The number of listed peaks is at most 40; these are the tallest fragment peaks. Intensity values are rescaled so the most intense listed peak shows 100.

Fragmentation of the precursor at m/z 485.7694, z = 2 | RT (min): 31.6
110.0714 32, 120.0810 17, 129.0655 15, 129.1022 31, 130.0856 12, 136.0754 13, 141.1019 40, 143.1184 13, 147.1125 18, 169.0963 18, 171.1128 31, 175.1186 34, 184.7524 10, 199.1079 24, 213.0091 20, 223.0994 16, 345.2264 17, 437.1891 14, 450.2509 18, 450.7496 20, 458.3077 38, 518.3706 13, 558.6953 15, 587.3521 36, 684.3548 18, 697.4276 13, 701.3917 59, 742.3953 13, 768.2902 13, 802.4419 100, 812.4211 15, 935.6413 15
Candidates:
  APTNELAVR	99%
Calculated mass: 969.5243 Da; Explained intensity: 59%; Bond coverage: 7 of 8; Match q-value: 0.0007; Observed mass: 969.524 Da
Ion assignments: 141.1019 -> a2, 143.1184 -> int. AV-CO, 169.0963 -> b2, 171.1128 -> int. AV, 175.1186 -> y1, 199.1079 -> int. PT, 345.2264 -> y3, 450.2509 -> y8^2, 450.7496 -> y8^2 isotope, 458.3077 -> y4, 587.3521 -> y5, 701.3917 -> y6, 802.4419 -> y7

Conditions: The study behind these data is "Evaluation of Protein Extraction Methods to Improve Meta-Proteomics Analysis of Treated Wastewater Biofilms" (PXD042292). Digestion of the proteins employed trypsin. Analysis was carried out on Q Exactive HF.